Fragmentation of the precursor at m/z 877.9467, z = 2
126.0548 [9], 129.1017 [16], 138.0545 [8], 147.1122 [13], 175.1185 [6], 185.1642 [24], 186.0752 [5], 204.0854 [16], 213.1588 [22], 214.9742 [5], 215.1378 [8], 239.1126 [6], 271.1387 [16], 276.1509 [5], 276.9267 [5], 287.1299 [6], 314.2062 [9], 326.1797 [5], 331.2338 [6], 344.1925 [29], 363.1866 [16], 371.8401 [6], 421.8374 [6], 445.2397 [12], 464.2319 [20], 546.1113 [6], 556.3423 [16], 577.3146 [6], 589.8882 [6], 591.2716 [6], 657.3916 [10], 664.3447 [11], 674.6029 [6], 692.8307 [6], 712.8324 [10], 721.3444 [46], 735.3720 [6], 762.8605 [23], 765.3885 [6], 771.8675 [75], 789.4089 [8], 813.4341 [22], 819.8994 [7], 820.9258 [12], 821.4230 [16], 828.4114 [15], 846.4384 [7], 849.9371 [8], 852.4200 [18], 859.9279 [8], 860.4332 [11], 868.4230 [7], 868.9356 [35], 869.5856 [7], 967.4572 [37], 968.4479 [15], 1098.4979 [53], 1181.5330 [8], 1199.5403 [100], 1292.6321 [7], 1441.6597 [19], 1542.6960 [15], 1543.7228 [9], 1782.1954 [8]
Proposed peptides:
#1 VLTK(gg)TMDSTSLTSEK	near certain, 99%
Monoisotopic mass: 1753.8768 Da | Mass error: +1.2 ppm | Intensity explained: 70% | Source protein: Proteasome subunit alpha type-4-A (PAC1, O81148) | Residues: 195-209 | Species: Arabidopsis thaliana | Precursor neutral mass: 1753.879 Da
Marked peaks:
129.10  y1-H2O
147.11  y1
185.16  a2
213.16  b2
215.14  internal LT
276.15  y2
314.21  b3
326.18  internal TK(gg)-H2O
344.19  internal TK(gg)
363.19  y3
445.24  internal TK(gg)T
464.23  y4
556.34  b4
577.31  y5
591.27  y11-H2O²⁺
657.39  b5
664.34  y6
712.83  y12-NH3²⁺
721.34  y12²⁺
762.86  y13-H2O²⁺
765.39  y7
771.87  y13²⁺
819.90  y14-NH3²⁺
828.41  y14²⁺
852.42  y8
868.94  p-H2O²⁺
967.46  y9
1098.50  y10
1181.53  y11-H2O
1199.54  y11
1441.66  y12

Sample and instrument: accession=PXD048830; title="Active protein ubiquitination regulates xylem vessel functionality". Organism of origin: Arabidopsis thaliana. The sample: material: seedling; treatment: dexamethasone (DEX); dose: 10 uM; time: 6 h; medium: Murashige and Skoog medium; extract: ubiquitin remnant (K-ε-GG) peptide immunoprecipitation. Peptides were generated by digestion with trypsin. Spectra were recorded on Q Exactive Plus using HCD fragmentation.